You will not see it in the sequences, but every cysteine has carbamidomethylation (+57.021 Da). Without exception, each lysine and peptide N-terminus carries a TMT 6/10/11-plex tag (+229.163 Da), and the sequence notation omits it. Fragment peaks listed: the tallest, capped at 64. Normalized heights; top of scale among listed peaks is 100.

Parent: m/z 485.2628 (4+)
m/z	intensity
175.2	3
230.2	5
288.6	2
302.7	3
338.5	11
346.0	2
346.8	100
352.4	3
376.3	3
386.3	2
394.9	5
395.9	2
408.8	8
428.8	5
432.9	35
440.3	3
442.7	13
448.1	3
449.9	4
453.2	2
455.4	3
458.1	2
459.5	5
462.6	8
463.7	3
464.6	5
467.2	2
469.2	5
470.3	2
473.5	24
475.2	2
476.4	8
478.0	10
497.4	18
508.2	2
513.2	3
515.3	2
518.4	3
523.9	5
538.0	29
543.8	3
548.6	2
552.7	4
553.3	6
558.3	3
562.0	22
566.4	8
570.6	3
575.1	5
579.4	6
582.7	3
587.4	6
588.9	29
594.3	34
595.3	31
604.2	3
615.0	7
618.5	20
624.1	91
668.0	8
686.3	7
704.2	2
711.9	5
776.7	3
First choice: RMSVIEEGDCKR [confident, 99%]
Modifications: only the fixed ones; Formula: C74[13C]8H142N22[15N]2O25S2; Calculated monoisotopic mass: 1937.0228 Da; Precursor error: -0.4 ppm; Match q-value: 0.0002; Protein match: Glycogen phosphorylase, brain form (PYGB, P11216); Protein positions: 428-439; Organism: Homo sapiens; Observed mass: 1937.022 Da; Residues the ladder does not order: M2-S3, G8-D9, C10-K11
Assignments:
175.2  y(1)
346.8  y(3)^2
432.9  y(5)^2
497.4  y(6)^2
562.0  y(7)^2
618.5  y(8)^2
386.3  b(1)
604.2  b(3)
473.5  b(6)^2
538.0  b(7)^2
624.1  b(9)^2
588.9  b(11)^3

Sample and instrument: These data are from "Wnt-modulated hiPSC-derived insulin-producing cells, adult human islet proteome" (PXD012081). The sample comes from Homo sapiens. Conditions of this sample: run type: fraction series; material: hiPSC-derived pancreatic endocrine cells and adult pancreatic islets (mixed in TMT pool); extract: basic pH reversed-phase peptide fraction. Protease: trypsin. Note that the data were acquired on Orbitrap Fusion with CID fragmentation. Fragments were measured at unit resolution, so match them within 0.5 m/z.